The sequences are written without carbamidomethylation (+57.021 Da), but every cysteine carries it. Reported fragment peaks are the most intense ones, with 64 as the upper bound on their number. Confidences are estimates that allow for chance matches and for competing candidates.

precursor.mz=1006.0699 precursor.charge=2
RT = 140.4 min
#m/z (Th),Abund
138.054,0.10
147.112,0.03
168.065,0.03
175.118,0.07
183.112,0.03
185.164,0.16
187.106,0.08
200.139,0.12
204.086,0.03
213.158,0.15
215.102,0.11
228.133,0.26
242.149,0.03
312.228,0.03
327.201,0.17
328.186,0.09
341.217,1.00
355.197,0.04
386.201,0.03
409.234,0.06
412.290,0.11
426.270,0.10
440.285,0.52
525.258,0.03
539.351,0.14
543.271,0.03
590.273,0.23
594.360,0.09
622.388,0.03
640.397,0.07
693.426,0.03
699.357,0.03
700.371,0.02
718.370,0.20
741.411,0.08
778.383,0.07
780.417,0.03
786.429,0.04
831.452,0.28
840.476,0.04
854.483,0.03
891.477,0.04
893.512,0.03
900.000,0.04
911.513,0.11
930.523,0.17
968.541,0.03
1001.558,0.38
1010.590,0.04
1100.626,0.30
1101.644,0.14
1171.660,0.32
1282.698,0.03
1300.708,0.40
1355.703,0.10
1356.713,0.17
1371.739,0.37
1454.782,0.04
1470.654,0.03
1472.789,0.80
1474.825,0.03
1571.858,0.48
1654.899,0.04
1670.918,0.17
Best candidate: IVQVVTAEAVAVLKGEQEK
Est. probability: 90%
Mods: none | Calculated mass: 2010.1361 Da | Bond coverage: 14 of 18 | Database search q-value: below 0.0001
What each peak is:
- y(1), 147.11
- a(2), 185.16
- int VQ-CO, 200.14
- b(2), 213.16
- int VQ, 228.13
- int AVA, 242.15
- int VQV, 327.20
- b(3), 341.22
- y(3)-H2O, 386.20
- a(4), 412.29
- int VQVV, 426.27
- b(4), 440.29
- b(5), 539.35
- y(5), 590.27
- b(6)-H2O, 622.39
- b(6), 640.40
- b(7)-H2O, 693.43
- y(6), 718.37
- y(15)(2+), 786.43
- y(7), 831.45
- b(8), 840.48
- y(17)-NH3(2+), 891.48
- b(9)-H2O, 893.51
- y(17)(2+), 900.00
- b(9), 911.51
- y(8), 930.52
- y(9), 1001.56
- b(10), 1010.59
- y(10), 1100.63
- y(11), 1171.66
- y(12)-H2O, 1282.70
- y(12), 1300.71
- y(13), 1371.74
- y(14)-H2O, 1454.78
- y(14), 1472.79
- y(15), 1571.86
- y(16), 1670.92

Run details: Species in the dataset: Macaca mulatta and Rattus norvegicus. The sample: material: dorsolateral prefrontal cortex; time: 25.3 years of age; age group: aged; extract: heat-stable fraction, total lysate (unenriched). Proteolysis was carried out with trypsin. Spectra from Q Exactive.